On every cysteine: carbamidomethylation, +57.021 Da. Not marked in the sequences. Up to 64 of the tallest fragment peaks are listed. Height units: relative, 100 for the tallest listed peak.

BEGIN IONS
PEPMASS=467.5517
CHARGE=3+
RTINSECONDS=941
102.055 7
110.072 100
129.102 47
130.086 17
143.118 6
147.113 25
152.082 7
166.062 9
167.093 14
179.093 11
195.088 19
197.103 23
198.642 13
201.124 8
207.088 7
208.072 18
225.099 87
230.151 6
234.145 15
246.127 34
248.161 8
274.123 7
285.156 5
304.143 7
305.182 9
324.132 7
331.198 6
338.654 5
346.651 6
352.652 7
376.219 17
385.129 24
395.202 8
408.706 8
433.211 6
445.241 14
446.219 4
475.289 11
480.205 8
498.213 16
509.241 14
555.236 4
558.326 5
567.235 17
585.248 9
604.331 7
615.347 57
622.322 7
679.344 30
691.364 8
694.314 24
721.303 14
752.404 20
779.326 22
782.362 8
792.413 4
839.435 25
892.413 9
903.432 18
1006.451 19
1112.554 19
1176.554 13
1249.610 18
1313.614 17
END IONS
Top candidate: SHCISHGINM[+15.9949]TK
ID confidence: 99%
Elemental formula: C56H93N19O19S2; Error: -0.3 ppm; Share of listed intensity explained: 79%; Cleavages seen: 11 of 11; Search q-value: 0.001; Cleavage: one end was not made by the enzyme
Explained peaks:
110.072  imm. H
129.102  y1-H2O
130.086  y1-NH3
147.113  y1
167.093  internal HG-CO
195.088  internal HG
197.103  a2
201.124  internal IS
207.088  b2-H2O
225.099  b2
230.151  y2-H2O
246.127  internal CI-CO
248.161  y2
274.123  internal CI
285.156  internal GIN
331.198  y3-CH4SO
352.652  b6-H2O^2
385.129  b3
395.202  y3
408.706  y7^2
445.241  y4-CH4SO
446.219  parent-CH4SO^3
480.205  b4-H2O
498.213  b4
509.241  y4
558.326  y5-CH4SO
567.235  b5-H2O
585.248  b5
615.347  y6-CH4SO
622.322  y5
679.344  y6
752.404  y7-CH4SO
779.326  b7
839.435  y8-CH4SO
892.413  b8
903.432  y8
1006.451  b9
1112.554  y10-CH4SO
1176.554  y10
1249.610  y11-CH4SO
1313.614  y11

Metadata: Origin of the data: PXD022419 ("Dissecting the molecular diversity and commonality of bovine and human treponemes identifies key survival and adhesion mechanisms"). Digestion protease: trypsin. Run on Q Exactive.